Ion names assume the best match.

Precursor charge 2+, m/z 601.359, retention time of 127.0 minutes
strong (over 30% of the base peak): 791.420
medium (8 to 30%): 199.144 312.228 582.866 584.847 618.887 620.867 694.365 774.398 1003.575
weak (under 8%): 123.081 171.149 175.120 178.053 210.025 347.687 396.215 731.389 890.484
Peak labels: 171.149 a2; 175.120 y1; 199.144 b2; 312.228 b3; 347.687 y5^2; 396.215 y6^2; 694.365 y5; 774.398 y6-17; 791.420 y6; 890.484 y7; 1003.575 y8
Peptide: VVLVPPFFQR - 0.99
Elemental formula: C60H92N14O12
Explained intensity: 70%
Bond coverage: 5 of 9
Residues whose order the peaks leave open: P6-Q9

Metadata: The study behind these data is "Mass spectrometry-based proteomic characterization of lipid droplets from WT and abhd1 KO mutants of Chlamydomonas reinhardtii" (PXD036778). This sample is of Chlamydomonas reinhardtii origin. Recorded for this sample: material: isolated lipid droplets; treatment: nitrogen starvation; genotype: abhd1-2 knockout. Enzyme used for proteolysis: trypsin. The experiment used Q Exactive HF as its mass spectrometer.